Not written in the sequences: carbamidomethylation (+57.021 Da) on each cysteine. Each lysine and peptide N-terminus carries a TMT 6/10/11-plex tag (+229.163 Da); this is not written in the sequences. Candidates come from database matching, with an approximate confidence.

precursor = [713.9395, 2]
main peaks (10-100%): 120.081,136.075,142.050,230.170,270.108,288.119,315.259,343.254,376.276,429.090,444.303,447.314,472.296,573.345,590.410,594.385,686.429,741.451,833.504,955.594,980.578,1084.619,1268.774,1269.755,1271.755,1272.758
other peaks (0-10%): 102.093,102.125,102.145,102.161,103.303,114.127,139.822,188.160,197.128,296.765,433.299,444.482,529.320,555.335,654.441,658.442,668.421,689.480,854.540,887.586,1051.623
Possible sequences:
1. LETIFFAK, probability 99%
PTMs: only the fixed ones; Backbone bonds with an ion: 7 of 7; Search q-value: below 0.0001; Source protein: Ubiquitin carboxyl-terminal hydrolase (Uchl5, A0ABK0LGX9); Location: 51-58; Species: Rattus norvegicus; Precursor neutral mass: 1425.864 Da
Peak assignments: imm F (120.08); whole tag (230.17); a1 (315.26); b1 (343.25); y1 (376.28); a2 (444.30); y2 (447.31); b2 (472.30); b3-H2O (555.34); b3 (573.35); y3 (594.39); b4-H2O (668.42); b4 (686.43); y4 (741.45); b5 (833.50); y5 (854.54); y6 (955.59); b6 (980.58); b7 (1051.62); y7 (1084.62)

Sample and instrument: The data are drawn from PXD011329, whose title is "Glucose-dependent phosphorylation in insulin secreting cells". This sample is of Rattus norvegicus origin. Experimental condition: strain: INS-1E; material: cell lysate; medium: Krebs-Ringer bicarbonate HEPES buffer; multiplexed conditions: high glucose 16.7 mM and low glucose 2.5 mM at 5, 30 and 60 min. Protein cleavage by trypsin. Data acquired on LTQ Orbitrap Elite.